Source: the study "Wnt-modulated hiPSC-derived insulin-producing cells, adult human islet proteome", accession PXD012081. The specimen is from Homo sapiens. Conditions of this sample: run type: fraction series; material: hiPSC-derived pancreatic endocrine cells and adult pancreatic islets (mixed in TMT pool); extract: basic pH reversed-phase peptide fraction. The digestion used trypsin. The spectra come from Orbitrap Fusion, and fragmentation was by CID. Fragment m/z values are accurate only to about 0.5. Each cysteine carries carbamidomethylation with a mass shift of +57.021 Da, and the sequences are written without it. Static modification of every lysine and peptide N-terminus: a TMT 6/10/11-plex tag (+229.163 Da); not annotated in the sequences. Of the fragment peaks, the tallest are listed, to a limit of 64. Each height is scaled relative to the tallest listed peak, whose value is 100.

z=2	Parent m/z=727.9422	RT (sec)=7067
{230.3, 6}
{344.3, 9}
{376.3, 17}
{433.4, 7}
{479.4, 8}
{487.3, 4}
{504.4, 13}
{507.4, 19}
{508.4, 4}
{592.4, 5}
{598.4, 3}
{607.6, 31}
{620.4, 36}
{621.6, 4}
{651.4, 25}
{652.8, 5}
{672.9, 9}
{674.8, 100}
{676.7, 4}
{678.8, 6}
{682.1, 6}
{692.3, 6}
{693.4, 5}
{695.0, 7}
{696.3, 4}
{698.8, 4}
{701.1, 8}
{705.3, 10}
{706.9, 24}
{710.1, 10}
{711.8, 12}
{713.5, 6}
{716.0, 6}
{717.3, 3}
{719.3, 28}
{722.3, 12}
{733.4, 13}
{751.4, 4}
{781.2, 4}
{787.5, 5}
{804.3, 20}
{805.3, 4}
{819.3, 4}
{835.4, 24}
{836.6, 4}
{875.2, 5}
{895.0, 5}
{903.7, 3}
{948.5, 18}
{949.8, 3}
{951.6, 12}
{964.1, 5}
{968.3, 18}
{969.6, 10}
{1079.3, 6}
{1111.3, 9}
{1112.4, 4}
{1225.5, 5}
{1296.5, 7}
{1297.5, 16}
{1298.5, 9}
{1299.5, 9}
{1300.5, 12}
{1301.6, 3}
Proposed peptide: NYLLAFQK (near certain)
PTMs: only the fixed ones | Chemical formula: C64[13C]8H113N13[15N]2O16 | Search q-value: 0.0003 | Protein's organism: Homo sapiens | Order not shown by the fragments: none
Fragment annotation: 344.3 (b1) | 376.3 (y1) | 479.4 (a2) | 487.3 (y2-NH3) | 504.4 (y2) | 507.4 (b2) | 508.4 (b2 13C) | 592.4 (a3) | 620.4 (b3) | 621.6 (b3 13C) | 651.4 (y3) | 722.3 (y4) | 733.4 (b4) | 787.5 (b5-NH3) | 804.3 (b5) | 805.3 (b5 13C) | 835.4 (y5) | 948.5 (y6) | 951.6 (b6)